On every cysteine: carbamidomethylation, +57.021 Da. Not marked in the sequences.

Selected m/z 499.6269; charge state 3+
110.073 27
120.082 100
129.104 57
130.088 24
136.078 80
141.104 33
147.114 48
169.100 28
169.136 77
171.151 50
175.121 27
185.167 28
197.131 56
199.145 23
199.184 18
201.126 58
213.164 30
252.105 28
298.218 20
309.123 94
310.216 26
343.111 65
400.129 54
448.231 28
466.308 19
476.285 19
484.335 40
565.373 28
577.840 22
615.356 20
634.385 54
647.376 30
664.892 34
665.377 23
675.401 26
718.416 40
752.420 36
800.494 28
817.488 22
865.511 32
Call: APVGGHILSYLLEK (confidence 0.90)
Calculated monoisotopic mass: 1495.8399 Da
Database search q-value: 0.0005
Protein match: Unconventional myosin-Ic (MYO1C, O00159)
Position in protein: 211-224
Organism: Homo sapiens
Cleavage: one end was not made by the enzyme
Residues whose order the peaks leave open: A1-P2, G4-I7, Y10-E13
What each peak is: 147.114 -> y1, 665.377 -> y5, 752.420 -> y6, 865.511 -> y7, 615.356 -> y11^2, 664.892 -> y12^2, 169.100 -> b2, 129.104 -> y1-H2O, 130.088 -> y1-NH3, 647.376 -> y5-H2O, 577.840 -> y10-H2O^2, 141.104 -> a2, 110.073 -> immonium H, 136.078 -> immonium Y

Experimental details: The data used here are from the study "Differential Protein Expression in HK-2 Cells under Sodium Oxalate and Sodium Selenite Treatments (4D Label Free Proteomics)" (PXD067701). The material is from Homo sapiens. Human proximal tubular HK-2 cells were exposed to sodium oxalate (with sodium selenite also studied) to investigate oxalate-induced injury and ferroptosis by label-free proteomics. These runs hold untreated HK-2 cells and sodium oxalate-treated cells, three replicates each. Sample conditions: strain: HK-2; material: cells; treatment: sodium oxalate. Digestion protease: trypsin. Fragmentation: HCD; instrument: Q Exactive.